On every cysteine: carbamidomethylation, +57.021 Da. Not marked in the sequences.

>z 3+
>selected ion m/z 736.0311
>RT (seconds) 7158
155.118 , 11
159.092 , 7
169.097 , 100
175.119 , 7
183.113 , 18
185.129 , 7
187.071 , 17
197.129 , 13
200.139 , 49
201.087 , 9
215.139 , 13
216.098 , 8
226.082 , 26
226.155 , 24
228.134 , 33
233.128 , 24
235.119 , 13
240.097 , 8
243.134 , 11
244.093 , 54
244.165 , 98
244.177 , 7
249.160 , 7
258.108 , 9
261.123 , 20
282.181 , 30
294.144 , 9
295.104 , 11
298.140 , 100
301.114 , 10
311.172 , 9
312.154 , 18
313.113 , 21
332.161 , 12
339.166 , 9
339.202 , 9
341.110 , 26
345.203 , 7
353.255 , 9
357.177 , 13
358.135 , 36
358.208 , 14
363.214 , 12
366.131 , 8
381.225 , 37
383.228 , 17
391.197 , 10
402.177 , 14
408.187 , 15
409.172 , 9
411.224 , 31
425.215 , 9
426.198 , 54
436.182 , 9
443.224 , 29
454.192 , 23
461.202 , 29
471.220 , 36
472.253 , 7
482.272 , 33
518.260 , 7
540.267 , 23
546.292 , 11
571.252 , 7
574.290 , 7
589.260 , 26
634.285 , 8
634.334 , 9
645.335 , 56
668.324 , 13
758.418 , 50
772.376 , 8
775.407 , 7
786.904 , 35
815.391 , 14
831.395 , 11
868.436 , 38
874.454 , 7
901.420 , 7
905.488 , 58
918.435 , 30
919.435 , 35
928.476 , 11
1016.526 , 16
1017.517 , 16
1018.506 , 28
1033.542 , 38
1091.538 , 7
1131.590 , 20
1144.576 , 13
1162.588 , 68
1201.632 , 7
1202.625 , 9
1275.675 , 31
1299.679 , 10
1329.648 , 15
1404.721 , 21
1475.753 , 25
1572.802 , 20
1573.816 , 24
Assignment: GGENIYPAEIEQFLYTHPK
Confidence: 0.99
Modified residues: none
Chemical formula: C102H148N24O31
Share of listed intensity explained: 70%
Backbone bonds with an ion: 15 of 18
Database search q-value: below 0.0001
Protein match: Medium-chain acyl-CoA ligase ACSF2, mitochondrial (LOC127356503, A0A8P4KM20)
Protein positions: 523-541
Taxon: Dicentrarchus labrax
Measured neutral mass: 2205.071 Da
Annotation: 169.097 internal PA | 187.071 internal GE | 200.139 internal NI-CO | 201.087 internal AE | 215.139 internal EI-CO | 216.098 a3 | 226.082 b3-H2O | 226.155 y2-H2O | 228.134 internal NI | 233.128 y4-NH3^2 | 235.119 internal HP | 240.097 internal EQ-H2O | 243.134 internal EI | 244.093 b3 | 244.165 y2 | 258.108 internal EQ | 261.123 internal YP | 298.140 internal PAE | 301.114 internal GEN | 332.161 internal YPA | 339.166 internal ENI-H2O | 341.110 b4-NH3 | 357.177 internal ENI | 358.135 b4 | 363.214 y3-H2O | 381.225 y3 | 391.197 internal NIY | 402.177 internal YTH | 411.224 internal PAEI | 443.224 a5 | 454.192 b5-NH3 | 461.202 internal YPAE | 471.220 b5 | 482.272 y4 | 518.260 internal IEQF | 540.267 internal PAEIE | 634.285 b6 | 645.335 y5 | 668.324 internal PAEIEQ | 758.418 y6 | 786.904 y13^2 | 868.436 y14^2 | 905.488 y7 | 1016.526 y8-NH3 | 1033.542 y8 | 1144.576 y9-H2O | 1162.588 y9 | 1275.675 y10 | 1404.721 y11 | 1475.753 y12 | 1572.802 y13 | 1573.816 y13 iso1
Probably mixed in: GIPALVSMLDNPNK, charge 2, m/z 734.90; its peaks: 339.202 b4 | 358.208 y3 | 472.253 y4 | 918.435 y8

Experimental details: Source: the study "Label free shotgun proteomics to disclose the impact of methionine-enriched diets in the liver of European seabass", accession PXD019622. Species: Dicentrarchus labrax. Experimental condition: material: liver; time: 85 days of feeding. The protein sample was treated with trypsin for digestion. Acquired on Q Exactive.